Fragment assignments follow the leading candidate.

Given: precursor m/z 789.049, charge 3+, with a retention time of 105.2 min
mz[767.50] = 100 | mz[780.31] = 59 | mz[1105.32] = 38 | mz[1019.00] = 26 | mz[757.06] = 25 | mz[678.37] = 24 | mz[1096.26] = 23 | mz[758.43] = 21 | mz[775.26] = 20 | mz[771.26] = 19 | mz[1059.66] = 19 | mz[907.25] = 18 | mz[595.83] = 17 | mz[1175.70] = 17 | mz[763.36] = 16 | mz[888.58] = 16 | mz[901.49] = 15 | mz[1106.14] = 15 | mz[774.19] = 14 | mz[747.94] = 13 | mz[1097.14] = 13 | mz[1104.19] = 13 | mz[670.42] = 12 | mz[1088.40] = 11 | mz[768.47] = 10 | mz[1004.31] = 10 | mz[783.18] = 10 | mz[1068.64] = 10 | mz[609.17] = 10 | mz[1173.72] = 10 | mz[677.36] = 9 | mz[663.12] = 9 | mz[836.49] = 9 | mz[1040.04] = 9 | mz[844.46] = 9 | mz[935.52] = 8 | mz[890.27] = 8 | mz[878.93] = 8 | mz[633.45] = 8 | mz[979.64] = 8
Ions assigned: 595.83: y(11) 2+ | 678.37: b(5) | 758.43: y(6) | 775.26: b(6) | 783.18: p-H2O 3+ | 844.46: y(16) 2+ | 888.58: b(7) | 901.49: y(17) 2+ or y(7)-NH3 | 1019.00: b(18) 2+ | 1040.04: y(20) 2+ | 1096.26: b(20) 2+ | 1175.70: b(10)
Likeliest peptide: (tmt)-GGGYNPLTGEGGGTC(cam)SWRPGR, strong, 90%
PTMs: a TMT 6/10/11-plex tag on the N-terminus and carbamidomethylation on C15
Chemical formula: C97[13C]4H154N31[15N]O32S
Calculated mass: 2364.1232 Da
Explained intensity: 29%
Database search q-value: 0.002
Source protein: Selenoprotein S (Selenos, Q9BCZ4)
Position in protein: 161-181
Protein's organism: Mus musculus
Observed mass: 2364.125 Da

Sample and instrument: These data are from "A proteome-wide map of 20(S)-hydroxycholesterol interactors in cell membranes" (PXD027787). organism=Mus musculus. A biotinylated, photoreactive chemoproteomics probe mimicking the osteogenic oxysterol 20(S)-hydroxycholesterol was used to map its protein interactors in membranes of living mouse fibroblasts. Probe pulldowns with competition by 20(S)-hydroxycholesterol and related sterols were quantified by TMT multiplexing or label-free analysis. Conditions of this sample: strain: NIH3T3; material: cell lysate; extract: biotinylated 20(S)-hydroxycholesterol probe pulldown; method: TMT10plex labelling, real-time search. The peptides result from digestion with trypsin. Dissociation method: CID. Expect fragment mass errors of up to 0.5 m/z.